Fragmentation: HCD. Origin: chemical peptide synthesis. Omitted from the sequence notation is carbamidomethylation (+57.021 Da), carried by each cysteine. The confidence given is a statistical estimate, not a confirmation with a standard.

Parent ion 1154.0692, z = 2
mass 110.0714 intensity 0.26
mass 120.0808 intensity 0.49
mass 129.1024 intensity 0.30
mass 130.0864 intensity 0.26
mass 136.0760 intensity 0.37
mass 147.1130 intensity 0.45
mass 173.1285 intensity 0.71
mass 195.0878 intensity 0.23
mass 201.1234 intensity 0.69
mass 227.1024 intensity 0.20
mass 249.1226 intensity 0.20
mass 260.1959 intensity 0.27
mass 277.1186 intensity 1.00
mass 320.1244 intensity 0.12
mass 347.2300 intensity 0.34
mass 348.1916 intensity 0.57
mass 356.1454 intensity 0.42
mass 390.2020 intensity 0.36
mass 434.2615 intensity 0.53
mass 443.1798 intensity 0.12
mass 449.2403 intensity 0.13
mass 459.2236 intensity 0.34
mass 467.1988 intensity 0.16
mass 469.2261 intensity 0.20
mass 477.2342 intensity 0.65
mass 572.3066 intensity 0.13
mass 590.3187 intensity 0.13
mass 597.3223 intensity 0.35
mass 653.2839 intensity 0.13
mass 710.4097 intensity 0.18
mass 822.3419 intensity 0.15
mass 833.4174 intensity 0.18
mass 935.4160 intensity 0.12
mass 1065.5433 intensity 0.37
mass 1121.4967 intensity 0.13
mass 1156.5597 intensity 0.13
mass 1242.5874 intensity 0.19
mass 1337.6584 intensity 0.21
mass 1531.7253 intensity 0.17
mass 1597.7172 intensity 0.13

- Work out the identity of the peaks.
  147.1130	y1 +K
260.1959	y2 +L
347.2300	y3 +S
434.2615	y4 +S
597.3223	y5 +Y
710.4097	y6 +L
1065.5433	y9 +PEE
1337.6584	y12 +GQS
1531.7253	y14 +GH
201.1234	b2 +SI
348.1916	b3 +F
477.2342	b4 +E
590.3187	b5 +L
833.4174	b7 +WG
1242.5874	b11
1597.7172	b14 +PEE
129.1024	y1-H2O
130.0864	y1-NH3
459.2236	b4-H2O
572.3066	b5-H2O
173.1285	a2
449.2403	a4
195.0878	int GH
227.1024	int PE
249.1226	int FE-CO
277.1186	int FE
356.1454	int PEE
390.2020	int IFE
443.1798	int SPEE
469.2261	int PEEL
110.0714	imm(H)
120.0808	imm(F)
136.0760	imm(Y)

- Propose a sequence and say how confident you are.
  SIFELWGHGQSPEELYSSLK [very high, 99%]

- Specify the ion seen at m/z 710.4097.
  Ion: y6. m/z: 710.4097. Corresponds to the last 6 residues (LYSSLK), charge 1+.